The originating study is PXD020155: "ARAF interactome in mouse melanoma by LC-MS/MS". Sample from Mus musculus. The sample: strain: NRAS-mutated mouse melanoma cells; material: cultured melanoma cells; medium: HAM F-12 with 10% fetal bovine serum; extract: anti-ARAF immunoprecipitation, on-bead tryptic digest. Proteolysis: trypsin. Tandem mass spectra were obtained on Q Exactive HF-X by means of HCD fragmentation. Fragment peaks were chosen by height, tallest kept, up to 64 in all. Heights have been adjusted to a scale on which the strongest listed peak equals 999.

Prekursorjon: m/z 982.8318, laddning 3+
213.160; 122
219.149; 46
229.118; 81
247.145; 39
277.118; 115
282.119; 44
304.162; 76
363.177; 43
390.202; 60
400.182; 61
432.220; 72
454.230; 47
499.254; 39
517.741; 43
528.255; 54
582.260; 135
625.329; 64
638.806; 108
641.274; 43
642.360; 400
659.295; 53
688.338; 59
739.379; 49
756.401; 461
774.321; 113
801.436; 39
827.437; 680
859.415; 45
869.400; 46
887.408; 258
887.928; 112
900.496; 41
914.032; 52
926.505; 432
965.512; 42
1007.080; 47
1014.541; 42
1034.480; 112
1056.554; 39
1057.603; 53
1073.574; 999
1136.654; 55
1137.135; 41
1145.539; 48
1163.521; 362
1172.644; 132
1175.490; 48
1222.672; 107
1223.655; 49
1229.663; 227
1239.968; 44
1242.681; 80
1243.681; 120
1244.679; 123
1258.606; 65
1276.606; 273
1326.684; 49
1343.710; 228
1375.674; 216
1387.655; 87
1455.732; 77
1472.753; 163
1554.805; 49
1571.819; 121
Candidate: GHSVFMDIFELVVENGVFVANPLQER
Confidence in the match: near certain, 99%
Modified residues: none
Formula: C134H204N34O39S
Matched intensity: 85%
Backbone bonds with an ion: 20 of 25
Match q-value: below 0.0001
Taxon: Mus musculus
Observed mass: 2945.474 Da
Stretches of unproven order: G1-S3, V4-F5, P22-L23, E25-R26
Peak labels:
- 1073.574: y9
- 827.437: y7
- 756.401: y6
- 926.505: y8
- 642.360: y5
- 1163.521: b10
- 1276.606: b11
- 887.408: b8
- 1343.710: y12
- 1229.663: y11
- 1375.674: b12
- 1472.753: y13
- 582.260: b10^2
- 1172.644: y10
- 213.160: internal LV
- 1571.819: y14
- 277.118: internal FE
- 774.321: b7
- 1034.480: b9
- 887.928: b16^2
- 638.806: b11^2
- 229.118: internal DI
- 1455.732: y13-NH3
- 304.162: y2
- 432.220: y3
- 1258.606: b11-H2O
- 625.329: y5-NH3
- 400.182: internal VENG
- 390.202: internal IFE
- 688.338: b12^2
- 528.255: b5
- 659.295: b6
- 739.379: y6-NH3
- 1554.805: y14-NH3
- 1326.684: y12-NH3
- 219.149: internal VF-CO
- 869.400: b8-H2O
- 859.415: b15^2
- 282.119: b3
- 517.741: b9^2
- 363.177: b4-H2O
- 1056.554: y9-NH3
- 247.145: internal VF